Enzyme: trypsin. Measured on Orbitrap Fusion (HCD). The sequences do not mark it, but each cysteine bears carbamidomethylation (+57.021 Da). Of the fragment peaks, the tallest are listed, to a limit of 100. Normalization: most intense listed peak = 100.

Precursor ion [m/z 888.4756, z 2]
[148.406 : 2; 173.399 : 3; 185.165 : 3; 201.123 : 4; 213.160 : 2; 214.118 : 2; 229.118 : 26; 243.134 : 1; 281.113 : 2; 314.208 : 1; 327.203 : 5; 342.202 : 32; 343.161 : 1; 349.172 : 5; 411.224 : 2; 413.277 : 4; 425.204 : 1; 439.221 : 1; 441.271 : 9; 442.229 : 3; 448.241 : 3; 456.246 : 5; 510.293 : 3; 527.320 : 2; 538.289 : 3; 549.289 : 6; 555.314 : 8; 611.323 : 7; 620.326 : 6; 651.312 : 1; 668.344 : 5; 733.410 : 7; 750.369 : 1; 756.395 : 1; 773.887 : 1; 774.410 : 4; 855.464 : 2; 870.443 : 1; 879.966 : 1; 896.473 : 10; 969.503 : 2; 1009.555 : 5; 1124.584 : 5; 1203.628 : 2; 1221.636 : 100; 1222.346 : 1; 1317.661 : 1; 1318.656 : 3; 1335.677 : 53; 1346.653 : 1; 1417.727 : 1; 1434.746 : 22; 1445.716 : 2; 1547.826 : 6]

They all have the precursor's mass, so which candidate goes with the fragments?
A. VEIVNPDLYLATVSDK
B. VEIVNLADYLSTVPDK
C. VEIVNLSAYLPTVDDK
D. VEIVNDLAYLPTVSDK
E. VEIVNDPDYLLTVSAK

A, VEIVNPDLYLATVSDK.

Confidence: high, 99%
Fragment ions: 185.165 [int(IV-CO)] | 201.123 [a2] | 213.160 [int(IV)] | 214.118 [int(VN)] | 229.118 [b2] | 243.134 [int(EI)] | 314.208 [a3] | 327.203 [int(IVN)] | 342.202 [b3] | 349.172 [y3] | 413.277 [a4] | 441.271 [b4] | 448.241 [y4] | 456.246 [int(EIVN)] | 527.320 [a5] | 538.289 [b5-NH3] | 549.289 [y5] | 555.314 [b5] | 611.323 [y11^2] | 620.326 [y6] | 668.344 [y12^2] | 733.410 [y7] | 750.369 [b7-NH3] | 879.966 [p-NH3^2] | 896.473 [y8] | 1009.555 [y9] | 1124.584 [y10] | 1203.628 [y11-H2O] | 1221.636 [y11] | 1317.661 [y12-H2O] | 1318.656 [y12-NH3] | 1335.677 [y12] | 1417.727 [y13-NH3] | 1434.746 [y13] | 1547.826 [y14]